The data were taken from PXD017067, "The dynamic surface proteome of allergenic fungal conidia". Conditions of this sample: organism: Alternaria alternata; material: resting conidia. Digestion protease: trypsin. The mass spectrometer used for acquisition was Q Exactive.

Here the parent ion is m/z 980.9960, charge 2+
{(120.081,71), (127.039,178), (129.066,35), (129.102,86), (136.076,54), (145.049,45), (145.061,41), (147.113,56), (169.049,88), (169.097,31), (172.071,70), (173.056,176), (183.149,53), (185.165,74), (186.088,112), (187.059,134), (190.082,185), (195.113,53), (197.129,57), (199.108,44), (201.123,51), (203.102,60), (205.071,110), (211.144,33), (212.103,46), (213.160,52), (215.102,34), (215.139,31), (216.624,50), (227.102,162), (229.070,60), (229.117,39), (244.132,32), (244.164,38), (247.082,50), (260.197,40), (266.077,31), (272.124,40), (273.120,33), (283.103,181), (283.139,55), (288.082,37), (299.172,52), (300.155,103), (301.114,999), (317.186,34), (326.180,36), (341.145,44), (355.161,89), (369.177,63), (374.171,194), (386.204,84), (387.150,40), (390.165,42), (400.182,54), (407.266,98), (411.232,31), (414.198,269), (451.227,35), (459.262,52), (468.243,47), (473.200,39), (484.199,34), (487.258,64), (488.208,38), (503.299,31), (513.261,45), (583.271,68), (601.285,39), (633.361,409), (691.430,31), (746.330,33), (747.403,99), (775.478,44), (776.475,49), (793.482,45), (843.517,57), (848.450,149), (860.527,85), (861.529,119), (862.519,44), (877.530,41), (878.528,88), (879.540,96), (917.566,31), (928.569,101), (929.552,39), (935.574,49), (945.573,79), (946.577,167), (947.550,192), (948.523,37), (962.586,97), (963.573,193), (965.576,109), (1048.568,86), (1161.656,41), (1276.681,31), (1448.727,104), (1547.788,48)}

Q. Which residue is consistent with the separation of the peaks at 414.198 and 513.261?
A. Observed difference: 99.063. Matching residue: valine (V). Residue mass: 99.068.

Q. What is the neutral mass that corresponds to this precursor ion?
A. Neutral mass = 2 × (m/z − 1.00728) = 1959.977 Da.

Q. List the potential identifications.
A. DGQIVGDDLTVTNPEFIK, probability 99%

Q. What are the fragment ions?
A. 120.08 is imm. F, 129.10 is y(1)-H2O, 145.06 is a(2), 147.11 is y(1), 173.06 is b(2), 260.20 is y(2), 272.12 is internal-VGD, 273.12 is a(3), 283.10 is b(3)-H2O, 288.08 is internal-GDD, 299.17 is internal-GQI, 301.11 is b(3), 341.15 is internal-NPE, 374.17 is internal-PEF, 386.20 is a(4), 387.15 is internal-VGDD, 407.27 is y(3), 414.20 is b(4), 487.26 is internal-PEFI, 513.26 is b(5), 633.36 is y(5), 747.40 is y(6), 848.45 is y(7), 1048.57 is y(9), 1161.66 is y(10), 1276.68 is y(11), 1448.73 is y(13), 1547.79 is y(14)

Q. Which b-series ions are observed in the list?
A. b2, b3, b4 and b5.

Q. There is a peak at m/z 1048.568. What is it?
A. The ion observed at m/z 1048.568 is y(9). It represents the last 9 residues (TVTNPEFIK), charge 1+.

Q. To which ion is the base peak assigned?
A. Peak at m/z 301.114, assigned b(3): the first 3 residues (DGQ), charge 1+.